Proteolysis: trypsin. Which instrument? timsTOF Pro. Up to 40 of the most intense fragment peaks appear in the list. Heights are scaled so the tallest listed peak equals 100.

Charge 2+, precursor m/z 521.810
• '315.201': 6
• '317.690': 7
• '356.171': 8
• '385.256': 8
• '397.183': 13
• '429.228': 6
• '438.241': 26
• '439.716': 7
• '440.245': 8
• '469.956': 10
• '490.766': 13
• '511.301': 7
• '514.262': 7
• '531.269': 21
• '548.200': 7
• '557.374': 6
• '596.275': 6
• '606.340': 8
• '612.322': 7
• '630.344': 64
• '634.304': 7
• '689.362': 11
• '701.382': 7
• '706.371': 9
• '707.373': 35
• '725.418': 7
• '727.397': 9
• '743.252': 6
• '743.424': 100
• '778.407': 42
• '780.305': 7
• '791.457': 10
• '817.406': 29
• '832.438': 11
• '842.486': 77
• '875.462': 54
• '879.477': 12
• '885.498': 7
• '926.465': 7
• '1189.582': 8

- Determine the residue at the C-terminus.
  Lysine (K)

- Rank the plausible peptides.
  SLVIVESPAK
Probability: 99%

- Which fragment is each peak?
  m/z 743.42: y7
m/z 842.49: y8
m/z 630.34: y6
m/z 531.27: y5
m/z 725.42: y7-H2O
m/z 612.32: y6-H2O
m/z 315.20: y3
m/z 429.23: internal IVES